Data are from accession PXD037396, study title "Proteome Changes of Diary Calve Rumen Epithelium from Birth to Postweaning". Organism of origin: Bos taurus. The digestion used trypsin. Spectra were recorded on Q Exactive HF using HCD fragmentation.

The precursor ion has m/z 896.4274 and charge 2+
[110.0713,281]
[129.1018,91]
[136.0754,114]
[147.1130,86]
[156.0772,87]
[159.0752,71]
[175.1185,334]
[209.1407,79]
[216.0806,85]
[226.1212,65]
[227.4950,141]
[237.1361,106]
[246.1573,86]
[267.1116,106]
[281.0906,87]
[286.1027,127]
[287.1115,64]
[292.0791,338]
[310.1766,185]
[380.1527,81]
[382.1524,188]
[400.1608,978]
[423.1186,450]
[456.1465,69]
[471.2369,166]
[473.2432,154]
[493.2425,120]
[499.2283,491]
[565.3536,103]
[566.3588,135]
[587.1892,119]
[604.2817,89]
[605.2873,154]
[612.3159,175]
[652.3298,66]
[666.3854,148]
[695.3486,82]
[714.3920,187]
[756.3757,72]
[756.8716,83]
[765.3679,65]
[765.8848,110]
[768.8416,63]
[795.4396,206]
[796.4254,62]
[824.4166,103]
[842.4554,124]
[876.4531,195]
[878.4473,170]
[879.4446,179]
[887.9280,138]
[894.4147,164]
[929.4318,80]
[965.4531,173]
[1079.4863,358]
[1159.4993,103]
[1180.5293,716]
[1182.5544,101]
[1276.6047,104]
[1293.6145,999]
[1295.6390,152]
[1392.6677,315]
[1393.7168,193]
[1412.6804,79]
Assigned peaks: 110.0713 is Imm-H, 136.0754 is Imm-Y, 175.1185 is y_1+, 209.1407 is int(HV-CO), 237.1361 is int(HV), 246.1573 is y_2+, 382.1524 is b_3-H2O+, 400.1608 is b_3+, 471.2369 is a_4+, 499.2283 is b_4+, 612.3159 is b_5+, 695.3486 is b_6-H2O+, 756.3757 is y_13-H2O++, 756.8716 is y_13-NH3++, 765.3679 is y_13++, 887.9280 is precursor-NH3++, 894.4147 is y_7+, 965.4531 is y_8+, 1079.4863 is y_9+, 1180.5293 is y_10+, 1276.6047 is y_11-NH3+, 1293.6145 is y_11+, 1392.6677 is y_12+
Best candidate: FDHVITNANENYQAR
ID confidence: very high, 99%
Modifications: none
Formula: C77H114N24O26
Precursor error: +3.7 ppm
Matched intensity: 54%
Cleavages seen: 9 of 14
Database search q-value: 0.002
Protein: Complement C1q subcomponent subunit B (C1QB, Q2KIV9)
Location: 136-150
Residues whose order the peaks leave open: F1-D2, N9-Q13